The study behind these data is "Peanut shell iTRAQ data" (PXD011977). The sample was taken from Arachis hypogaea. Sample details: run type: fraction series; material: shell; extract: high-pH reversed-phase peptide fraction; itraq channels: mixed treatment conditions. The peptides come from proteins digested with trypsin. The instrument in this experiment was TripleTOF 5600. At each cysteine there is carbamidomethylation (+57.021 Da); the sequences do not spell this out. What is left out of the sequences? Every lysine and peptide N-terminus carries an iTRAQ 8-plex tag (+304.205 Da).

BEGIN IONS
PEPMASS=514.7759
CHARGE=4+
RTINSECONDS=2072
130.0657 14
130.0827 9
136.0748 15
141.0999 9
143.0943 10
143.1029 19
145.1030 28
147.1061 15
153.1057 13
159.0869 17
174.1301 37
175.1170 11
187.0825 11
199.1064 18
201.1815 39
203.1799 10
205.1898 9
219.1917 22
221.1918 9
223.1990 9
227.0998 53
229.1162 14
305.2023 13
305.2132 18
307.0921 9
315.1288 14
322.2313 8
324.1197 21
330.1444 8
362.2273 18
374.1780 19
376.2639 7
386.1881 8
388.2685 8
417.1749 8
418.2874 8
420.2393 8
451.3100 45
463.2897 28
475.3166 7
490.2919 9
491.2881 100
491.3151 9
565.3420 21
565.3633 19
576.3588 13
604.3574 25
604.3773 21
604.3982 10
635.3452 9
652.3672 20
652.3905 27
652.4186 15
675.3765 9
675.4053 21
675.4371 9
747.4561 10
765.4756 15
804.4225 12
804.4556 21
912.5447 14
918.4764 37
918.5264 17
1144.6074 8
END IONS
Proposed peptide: WLAENPEFLSNK
Assignment confidence: 99%
Modifications: only the fixed ones | Explained intensity: 32% | Measured neutral mass: 2055.074 Da | Order taken from the database: N5-E7
Peak assignments:
305.21	whole tag
315.13	int AEN
451.31	y1
463.29	a1
491.29	b1
565.36	y2
604.38	b2
652.39	y3
675.41	b3
747.46	y4-18
765.48	y4
804.46	b4
912.54	y5
1144.61	b7